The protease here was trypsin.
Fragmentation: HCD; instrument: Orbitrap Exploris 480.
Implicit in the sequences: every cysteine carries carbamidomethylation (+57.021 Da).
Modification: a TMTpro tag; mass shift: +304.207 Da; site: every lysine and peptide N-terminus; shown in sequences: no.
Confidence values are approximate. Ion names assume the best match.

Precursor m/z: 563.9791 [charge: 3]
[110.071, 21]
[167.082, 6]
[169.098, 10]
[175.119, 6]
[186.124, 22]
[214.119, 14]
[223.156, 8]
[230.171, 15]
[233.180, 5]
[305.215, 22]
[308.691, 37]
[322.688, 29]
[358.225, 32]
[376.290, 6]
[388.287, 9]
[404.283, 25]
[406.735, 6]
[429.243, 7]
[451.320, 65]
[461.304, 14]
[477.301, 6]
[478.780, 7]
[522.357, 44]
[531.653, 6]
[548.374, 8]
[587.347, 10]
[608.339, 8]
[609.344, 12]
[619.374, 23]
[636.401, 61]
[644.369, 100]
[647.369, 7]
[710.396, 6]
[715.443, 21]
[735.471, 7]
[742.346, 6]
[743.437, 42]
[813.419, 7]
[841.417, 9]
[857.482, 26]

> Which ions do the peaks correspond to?
186.124 is internal VN-CO, 214.119 is internal VN, 305.215 is whole tag, 376.290 is a1, 404.283 is b1, 451.320 is y1, 461.304 is b2, 522.357 is y2, 587.347 is b4-H3PO4, 619.374 is y3-NH3, 636.401 is y3, 644.369 is b5-H3PO4, 735.471 is y4, 742.346 is b5, 743.437 is b6-H3PO4, 813.419 is a6, 841.417 is b6, 857.482 is b7-H3PO4

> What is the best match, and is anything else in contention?
VGGS[Phospho]GVNVNAK [firm]

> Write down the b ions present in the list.
b1, b2, b5 and b6.